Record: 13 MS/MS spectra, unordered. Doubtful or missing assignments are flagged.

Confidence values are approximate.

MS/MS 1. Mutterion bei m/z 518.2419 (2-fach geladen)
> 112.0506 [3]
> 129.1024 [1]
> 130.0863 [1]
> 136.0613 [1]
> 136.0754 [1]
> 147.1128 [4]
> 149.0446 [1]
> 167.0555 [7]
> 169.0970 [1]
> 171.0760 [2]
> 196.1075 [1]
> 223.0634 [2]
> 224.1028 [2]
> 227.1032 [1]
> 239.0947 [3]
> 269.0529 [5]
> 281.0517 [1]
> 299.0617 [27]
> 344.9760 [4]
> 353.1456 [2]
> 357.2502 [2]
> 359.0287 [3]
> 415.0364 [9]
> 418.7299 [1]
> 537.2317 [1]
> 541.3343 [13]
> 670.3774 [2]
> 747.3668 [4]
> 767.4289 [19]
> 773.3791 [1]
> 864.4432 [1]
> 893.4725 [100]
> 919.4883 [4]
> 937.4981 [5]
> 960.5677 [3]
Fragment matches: y1 147.1128; y3 357.2502; y5 541.3343; y6 670.3774; y7 767.4289; b2 269.0529; y1-H2O 129.1024; y1-NH3 130.0863; y8-H3PO4^2+ 418.7299; b2-H3PO4 171.0760
Match: TS[Phospho]PEPSPIK (0.98)
Calculated monoisotopic mass: 1034.4685 Da

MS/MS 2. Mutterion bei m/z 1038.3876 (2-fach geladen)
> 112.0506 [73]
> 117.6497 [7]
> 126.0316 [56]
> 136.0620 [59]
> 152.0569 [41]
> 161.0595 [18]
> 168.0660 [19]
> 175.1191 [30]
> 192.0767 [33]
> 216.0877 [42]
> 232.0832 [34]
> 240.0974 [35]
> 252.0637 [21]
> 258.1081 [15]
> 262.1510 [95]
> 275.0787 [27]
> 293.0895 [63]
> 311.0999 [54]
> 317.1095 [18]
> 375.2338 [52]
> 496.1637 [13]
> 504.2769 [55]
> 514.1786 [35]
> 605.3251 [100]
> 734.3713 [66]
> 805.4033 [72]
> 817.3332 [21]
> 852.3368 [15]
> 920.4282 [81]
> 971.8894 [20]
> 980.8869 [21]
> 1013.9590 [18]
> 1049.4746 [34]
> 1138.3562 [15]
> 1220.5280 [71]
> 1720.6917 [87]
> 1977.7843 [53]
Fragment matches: y1 175.1191; y2 262.1510; y3 375.2338; y4 504.2769; y5 605.3251; y6 734.3713; y7 805.4033; y8 920.4282; y9 1049.4746; y11 1220.5280; b2 258.1081; y16-H3PO4^2+ 817.3332; y17-H3PO4 1720.6917; b2-H2O 240.0974; int. SGGD 317.1095
Match: EQSGGDS[Phospho]DGNEDAETEISR (0.90) or EQS[Phospho]GGDSDGNEDAETEISR (0.05)
The doubt is over which residue is modified.
Calculated monoisotopic mass: 2074.7600 Da

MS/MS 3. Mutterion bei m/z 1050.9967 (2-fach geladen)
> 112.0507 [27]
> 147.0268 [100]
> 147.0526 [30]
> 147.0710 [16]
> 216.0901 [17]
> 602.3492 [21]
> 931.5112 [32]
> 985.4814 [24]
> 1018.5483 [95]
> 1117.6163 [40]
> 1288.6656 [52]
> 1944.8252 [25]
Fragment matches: y5 602.3492; y8 931.5112; y9 1018.5483; y10 1117.6163; y12 1288.6656; b10-H3PO4 985.4814
Match: ALANS[Phospho]FEGNVSSLEDVLQK (0.90)
Calculated monoisotopic mass: 2099.9776 Da
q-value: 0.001

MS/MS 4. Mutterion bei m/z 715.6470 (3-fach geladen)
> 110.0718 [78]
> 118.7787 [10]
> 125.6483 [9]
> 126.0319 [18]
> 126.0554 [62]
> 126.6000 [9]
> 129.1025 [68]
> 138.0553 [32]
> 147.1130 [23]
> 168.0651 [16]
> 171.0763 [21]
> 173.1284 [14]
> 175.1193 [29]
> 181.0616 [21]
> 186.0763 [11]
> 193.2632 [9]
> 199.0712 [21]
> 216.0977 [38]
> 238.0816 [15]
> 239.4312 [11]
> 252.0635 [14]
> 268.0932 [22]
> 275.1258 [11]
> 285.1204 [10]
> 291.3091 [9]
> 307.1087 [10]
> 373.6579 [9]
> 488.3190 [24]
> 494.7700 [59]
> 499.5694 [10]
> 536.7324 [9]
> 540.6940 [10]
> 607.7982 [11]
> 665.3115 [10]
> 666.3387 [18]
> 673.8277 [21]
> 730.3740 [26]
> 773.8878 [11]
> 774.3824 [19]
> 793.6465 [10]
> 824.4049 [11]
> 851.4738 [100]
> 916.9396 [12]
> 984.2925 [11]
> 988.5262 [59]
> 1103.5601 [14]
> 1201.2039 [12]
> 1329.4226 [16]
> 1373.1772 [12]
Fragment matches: y1 175.1193; y4 488.3190; y7 851.4738; y8 988.5262; y8^2+ 494.7700; y9 1103.5601; y11^2+ 673.8277; y12^2+ 730.3740; y13^2+ 773.8878; y14^2+ 824.4049; b2 216.0977; y10-H2O^2+ 607.7982; y11-NH3^2+ 665.3115; b2-NH3 199.0712; b3-H3PO4 285.1204; int. HH 275.1258; imm. H 110.0718; y13^2+ isotope 774.3824
Match: SQS[Phospho]DTSLNEDHHPEIISR (0.95)
Calculated monoisotopic mass: 2143.9172 Da
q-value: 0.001

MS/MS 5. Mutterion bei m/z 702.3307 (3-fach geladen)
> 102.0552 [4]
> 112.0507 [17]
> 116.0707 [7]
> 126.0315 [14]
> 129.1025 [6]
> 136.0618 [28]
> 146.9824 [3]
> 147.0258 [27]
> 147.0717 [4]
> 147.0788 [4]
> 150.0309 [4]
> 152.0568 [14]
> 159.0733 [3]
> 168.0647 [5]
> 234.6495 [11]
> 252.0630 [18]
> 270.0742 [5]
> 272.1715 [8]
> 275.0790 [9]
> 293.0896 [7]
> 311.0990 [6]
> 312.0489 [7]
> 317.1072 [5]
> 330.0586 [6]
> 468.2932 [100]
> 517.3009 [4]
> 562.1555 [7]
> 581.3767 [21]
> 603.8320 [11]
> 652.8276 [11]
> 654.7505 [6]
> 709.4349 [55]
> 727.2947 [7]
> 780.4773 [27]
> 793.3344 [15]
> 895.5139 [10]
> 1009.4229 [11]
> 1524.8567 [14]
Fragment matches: y2 272.1715; y4 468.2932; y4^2+ 234.6495; y5 581.3767; y7 709.4349; y8 780.4773; b6 793.3344; b8 1009.4229; b13^2+ 727.2947; b11-NH3^2+ 654.7505; int. SND 317.1072; imm. E 102.0552
Match: RQNS[Phospho]LNSESNDAGAIPVPR (0.90) or RQNSLNS[Phospho]ESNDAGAIPVPR (0.05)
The doubt is over which residue is modified.
Calculated monoisotopic mass: 2103.9699 Da
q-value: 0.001

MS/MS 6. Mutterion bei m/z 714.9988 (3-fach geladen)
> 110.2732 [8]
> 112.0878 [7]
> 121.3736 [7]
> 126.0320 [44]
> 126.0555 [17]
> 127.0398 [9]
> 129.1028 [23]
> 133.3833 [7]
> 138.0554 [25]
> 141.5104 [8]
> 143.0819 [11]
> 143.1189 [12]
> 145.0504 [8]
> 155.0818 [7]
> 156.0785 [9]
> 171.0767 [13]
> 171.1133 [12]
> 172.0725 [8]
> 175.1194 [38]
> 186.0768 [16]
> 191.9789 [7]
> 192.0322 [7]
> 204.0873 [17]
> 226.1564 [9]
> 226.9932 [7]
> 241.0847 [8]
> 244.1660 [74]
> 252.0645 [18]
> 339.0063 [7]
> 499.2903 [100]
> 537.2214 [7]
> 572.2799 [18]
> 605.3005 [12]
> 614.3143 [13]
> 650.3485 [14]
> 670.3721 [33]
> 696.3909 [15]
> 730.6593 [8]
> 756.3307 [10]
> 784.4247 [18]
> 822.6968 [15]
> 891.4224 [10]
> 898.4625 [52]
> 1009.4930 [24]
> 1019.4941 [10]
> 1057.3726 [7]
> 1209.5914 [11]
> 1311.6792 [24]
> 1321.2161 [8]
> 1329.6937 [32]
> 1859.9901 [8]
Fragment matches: y2 244.1660; y5 499.2903; y6 614.3143; y8 784.4247; y9 898.4625; y1-H2O 129.1028; y2-H2O 226.1564; y10-NH3 1009.4930; b8-H3PO4 891.4224; b9-H3PO4 1019.4941; b13-H2O^2+ 756.3307; imm. R-NH3 112.0878
Match: KRS[Phospho]YESGTQQNGIDGPTPK (0.45) or KRSYES[Phospho]GTQQNGIDGPTPK (0.35) or KRSYESGT[Phospho]QQNGIDGPTPK (0.10)
The doubt is over which residue is modified.

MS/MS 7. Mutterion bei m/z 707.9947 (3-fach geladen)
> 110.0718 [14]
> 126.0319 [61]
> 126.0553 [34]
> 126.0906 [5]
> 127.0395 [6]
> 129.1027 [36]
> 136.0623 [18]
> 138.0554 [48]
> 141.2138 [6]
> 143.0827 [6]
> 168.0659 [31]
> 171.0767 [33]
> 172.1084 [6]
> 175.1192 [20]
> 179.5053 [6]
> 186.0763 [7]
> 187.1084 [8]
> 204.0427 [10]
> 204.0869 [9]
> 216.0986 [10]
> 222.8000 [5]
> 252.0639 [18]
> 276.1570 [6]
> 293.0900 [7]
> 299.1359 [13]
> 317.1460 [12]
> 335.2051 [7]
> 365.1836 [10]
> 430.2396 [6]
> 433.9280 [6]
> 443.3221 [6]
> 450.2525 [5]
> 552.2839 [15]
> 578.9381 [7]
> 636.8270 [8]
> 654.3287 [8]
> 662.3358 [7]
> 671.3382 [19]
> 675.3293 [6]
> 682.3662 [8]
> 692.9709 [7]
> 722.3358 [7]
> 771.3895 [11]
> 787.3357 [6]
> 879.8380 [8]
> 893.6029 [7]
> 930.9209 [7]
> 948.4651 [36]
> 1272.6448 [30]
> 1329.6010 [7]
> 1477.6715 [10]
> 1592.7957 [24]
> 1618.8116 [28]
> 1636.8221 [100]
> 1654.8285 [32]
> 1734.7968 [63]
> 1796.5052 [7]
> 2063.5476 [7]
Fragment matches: y1 175.1192; y6 682.3662; y8 948.4651; y11 1272.6448; y11^2+ 636.8270; y15 1734.7968; b3 317.1460; y12-H3PO4^2+ 671.3382; y15-H3PO4 1636.8221; b2-H2O 171.0767; b3-H2O 299.1359; imm. H 110.0718
Match: TSQAPPTS[Phospho]PNIHESHSPVR (0.90)
Calculated monoisotopic mass: 2120.9640 Da

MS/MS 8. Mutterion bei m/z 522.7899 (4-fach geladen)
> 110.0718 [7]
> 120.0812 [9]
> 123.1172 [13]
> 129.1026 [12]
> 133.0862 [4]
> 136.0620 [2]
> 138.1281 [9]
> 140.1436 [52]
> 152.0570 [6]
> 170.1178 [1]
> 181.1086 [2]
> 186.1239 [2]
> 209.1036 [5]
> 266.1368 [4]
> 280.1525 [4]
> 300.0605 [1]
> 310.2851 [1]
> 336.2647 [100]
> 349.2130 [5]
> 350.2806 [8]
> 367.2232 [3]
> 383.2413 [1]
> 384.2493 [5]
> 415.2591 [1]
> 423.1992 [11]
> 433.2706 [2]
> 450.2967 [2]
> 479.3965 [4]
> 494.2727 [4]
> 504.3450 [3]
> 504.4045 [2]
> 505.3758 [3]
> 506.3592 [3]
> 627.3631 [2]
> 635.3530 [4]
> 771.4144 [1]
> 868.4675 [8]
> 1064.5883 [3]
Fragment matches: y3 383.2413; y5 627.3631; y7 771.4144; y8 868.4675; y10 1064.5883; b2 209.1036; b4 423.1992; b6 635.3530; y1-H2O 129.1026; a2 181.1086; imm. H 110.0718; imm. F 120.0812
Match: HAVDVLFGGKPVPGSPFHVK (0.90)
Calculated monoisotopic mass: 2087.1316 Da
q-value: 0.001

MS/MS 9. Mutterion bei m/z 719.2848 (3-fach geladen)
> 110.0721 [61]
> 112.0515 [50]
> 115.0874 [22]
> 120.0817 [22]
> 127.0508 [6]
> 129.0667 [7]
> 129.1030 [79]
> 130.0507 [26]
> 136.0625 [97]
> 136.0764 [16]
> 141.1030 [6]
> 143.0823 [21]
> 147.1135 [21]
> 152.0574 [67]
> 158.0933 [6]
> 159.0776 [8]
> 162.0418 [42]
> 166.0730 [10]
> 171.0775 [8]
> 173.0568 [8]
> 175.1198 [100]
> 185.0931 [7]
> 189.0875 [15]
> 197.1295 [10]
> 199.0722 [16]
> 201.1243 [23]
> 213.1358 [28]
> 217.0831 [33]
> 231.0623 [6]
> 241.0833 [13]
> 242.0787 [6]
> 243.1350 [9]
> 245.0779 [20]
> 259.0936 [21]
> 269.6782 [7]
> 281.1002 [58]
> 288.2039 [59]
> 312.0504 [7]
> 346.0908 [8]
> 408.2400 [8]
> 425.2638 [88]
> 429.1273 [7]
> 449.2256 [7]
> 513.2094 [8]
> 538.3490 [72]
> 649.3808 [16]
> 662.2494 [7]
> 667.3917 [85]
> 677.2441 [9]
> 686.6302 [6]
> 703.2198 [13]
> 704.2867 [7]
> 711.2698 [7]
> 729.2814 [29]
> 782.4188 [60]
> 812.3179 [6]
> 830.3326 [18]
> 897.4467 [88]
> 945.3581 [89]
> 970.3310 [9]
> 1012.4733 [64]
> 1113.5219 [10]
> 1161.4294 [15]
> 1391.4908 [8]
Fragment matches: y1 175.1198; y2 288.2039; y3 425.2638; y3^2+ 213.1358; y4 538.3490; y4^2+ 269.6782; y5 667.3917; y6 782.4188; y7 897.4467; y7^2+ 449.2256; y8 1012.4733; y9 1113.5219; b2 173.0568; y1-NH3 158.0933; y3-NH3 408.2400; y5-H2O 649.3808; b3-H3PO4 242.0787; b5-H3PO4 513.2094; b7-H3PO4 729.2814; b8-H3PO4 830.3326; b9-H3PO4 945.3581; b11-H3PO4 1161.4294; b13-H3PO4 1391.4908; prec-H3PO4^3+ 686.6302; int. TD-CO 189.0875; int. TD-H2O 199.0722; int. TD 217.0831; int. DD 231.0623; int. EL 243.1350; int. DE 245.0779; int. DDD 346.0908; imm. H 110.0721
Match: GDS[Phospho]DRTDTDTDDDELHLR (0.80) or GDSDRT[Phospho]DTDTDDDELHLR (0.10) or GDSDRTDT[Phospho]DTDDDELHLR (0.05)
The doubt is over which residue is modified.

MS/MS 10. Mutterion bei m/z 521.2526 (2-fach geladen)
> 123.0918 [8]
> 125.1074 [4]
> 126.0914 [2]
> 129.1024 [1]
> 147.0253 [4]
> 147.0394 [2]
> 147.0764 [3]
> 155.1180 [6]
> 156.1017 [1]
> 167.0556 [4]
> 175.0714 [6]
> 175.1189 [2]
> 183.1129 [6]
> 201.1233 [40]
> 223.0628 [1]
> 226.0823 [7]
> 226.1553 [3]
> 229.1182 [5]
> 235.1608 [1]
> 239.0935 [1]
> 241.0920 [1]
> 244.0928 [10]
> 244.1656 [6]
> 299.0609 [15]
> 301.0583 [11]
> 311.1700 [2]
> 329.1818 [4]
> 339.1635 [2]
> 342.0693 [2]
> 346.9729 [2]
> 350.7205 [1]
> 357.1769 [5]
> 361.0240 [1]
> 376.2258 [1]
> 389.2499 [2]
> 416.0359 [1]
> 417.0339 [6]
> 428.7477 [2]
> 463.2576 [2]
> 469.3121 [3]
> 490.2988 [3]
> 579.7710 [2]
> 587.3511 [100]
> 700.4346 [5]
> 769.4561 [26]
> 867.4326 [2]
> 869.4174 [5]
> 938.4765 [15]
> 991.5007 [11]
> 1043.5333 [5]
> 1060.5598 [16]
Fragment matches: y1 175.1189; y3 389.2499; y4 490.2988; y5 587.3511; y6 700.4346; y6^2+ 350.7205; y7 867.4326; b2 175.0714; b3 342.0693; y7-H3PO4 769.4561; y8-H3PO4^2+ 428.7477; b3-H3PO4 244.0928; b4-H3PO4 357.1769; a2 147.0764
Match: SSS[Phospho]LPTTIR (0.99)
Calculated monoisotopic mass: 1040.4903 Da
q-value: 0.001

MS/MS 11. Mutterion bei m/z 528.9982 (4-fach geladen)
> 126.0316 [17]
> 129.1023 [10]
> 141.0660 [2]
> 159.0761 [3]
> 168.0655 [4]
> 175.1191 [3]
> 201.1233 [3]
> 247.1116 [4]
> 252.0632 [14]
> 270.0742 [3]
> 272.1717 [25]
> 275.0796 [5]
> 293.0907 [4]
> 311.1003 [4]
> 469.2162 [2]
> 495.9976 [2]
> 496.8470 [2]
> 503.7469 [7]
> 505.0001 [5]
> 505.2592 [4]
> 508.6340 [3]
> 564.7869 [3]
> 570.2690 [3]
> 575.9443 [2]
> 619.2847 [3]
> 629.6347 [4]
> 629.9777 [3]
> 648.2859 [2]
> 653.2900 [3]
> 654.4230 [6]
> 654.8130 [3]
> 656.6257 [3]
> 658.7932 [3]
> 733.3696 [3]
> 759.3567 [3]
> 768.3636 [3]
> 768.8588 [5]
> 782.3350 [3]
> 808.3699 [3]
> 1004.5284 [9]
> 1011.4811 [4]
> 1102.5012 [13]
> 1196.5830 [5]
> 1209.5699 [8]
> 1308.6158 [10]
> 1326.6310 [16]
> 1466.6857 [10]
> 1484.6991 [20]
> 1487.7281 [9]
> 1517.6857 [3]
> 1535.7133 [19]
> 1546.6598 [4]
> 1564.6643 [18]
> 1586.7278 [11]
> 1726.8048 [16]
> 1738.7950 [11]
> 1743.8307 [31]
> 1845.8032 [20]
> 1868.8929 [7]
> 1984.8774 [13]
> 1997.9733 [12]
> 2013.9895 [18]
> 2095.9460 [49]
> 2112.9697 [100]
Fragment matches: y1 175.1191; y2 272.1717; y9 1102.5012; y14 1726.8048; y16 1984.8774; b5 653.2900; b6 782.3350; b8 1011.4811; b10^2+ 619.2847; y9-H3PO4 1004.5284; b15-H3PO4 1743.8307; prec 2112.9697
Match: KEEEHETKPERPPSS[Phospho]PR (0.80) or KEEEHETKPERPPS[Phospho]SPR (0.15)
The doubt is over which residue is modified.

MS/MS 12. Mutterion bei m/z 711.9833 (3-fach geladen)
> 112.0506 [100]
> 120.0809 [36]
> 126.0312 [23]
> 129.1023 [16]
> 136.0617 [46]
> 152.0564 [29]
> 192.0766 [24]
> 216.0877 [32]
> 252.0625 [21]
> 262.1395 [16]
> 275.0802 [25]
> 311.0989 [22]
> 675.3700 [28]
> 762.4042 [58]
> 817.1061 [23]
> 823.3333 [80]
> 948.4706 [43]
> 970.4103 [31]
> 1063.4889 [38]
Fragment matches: y2 262.1395; y6 675.3700; y7 762.4042; y9 948.4706; y10 1063.4889; b7 823.3333; b8 970.4103; y1-H2O 129.1023; imm. F 120.0809
Match: KGS[Phospho]LNENFTDGESTNVVDK (0.90)
Calculated monoisotopic mass: 2132.9263 Da
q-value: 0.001

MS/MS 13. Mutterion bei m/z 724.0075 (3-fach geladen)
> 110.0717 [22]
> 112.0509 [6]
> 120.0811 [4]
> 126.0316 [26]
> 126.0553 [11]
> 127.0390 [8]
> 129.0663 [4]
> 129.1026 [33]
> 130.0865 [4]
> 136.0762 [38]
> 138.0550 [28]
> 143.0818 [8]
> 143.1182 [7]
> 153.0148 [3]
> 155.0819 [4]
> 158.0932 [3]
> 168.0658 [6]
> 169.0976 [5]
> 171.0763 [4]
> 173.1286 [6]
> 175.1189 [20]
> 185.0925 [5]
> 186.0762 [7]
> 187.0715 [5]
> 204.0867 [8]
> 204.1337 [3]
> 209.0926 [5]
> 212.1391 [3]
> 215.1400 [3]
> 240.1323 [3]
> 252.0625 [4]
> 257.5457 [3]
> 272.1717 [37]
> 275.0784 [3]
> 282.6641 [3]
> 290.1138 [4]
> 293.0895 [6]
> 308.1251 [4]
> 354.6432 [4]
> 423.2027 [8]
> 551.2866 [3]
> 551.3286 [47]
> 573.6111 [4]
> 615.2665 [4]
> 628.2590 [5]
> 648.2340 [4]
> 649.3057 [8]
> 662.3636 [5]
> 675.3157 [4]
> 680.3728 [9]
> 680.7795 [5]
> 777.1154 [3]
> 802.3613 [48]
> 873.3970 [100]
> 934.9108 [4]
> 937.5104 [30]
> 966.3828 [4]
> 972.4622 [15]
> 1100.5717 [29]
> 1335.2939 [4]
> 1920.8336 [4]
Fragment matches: y1 175.1189; y2 272.1717; y5 649.3057; b4 423.2027; b7 802.3613; b8 873.3970; b9 972.4622; y1-NH3 158.0932; y5-H3PO4 551.3286; y6-H3PO4 680.3728; y9-H3PO4 937.5104; y10-H3PO4 1100.5717; int. YGS-H2O 290.1138; int. YGS 308.1251; imm. H 110.0717; imm. Y 136.0762
Match: DGIHHQNAVYGSIEPLS[Phospho]PR (0.99)
Calculated monoisotopic mass: 2169.0004 Da
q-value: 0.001

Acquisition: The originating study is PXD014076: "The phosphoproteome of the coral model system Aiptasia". Biological source: Exaiptasia diaphana. enzyme=trypsin. Fragment peaks have been charge-reduced to 1+ wherever their charge could be determined.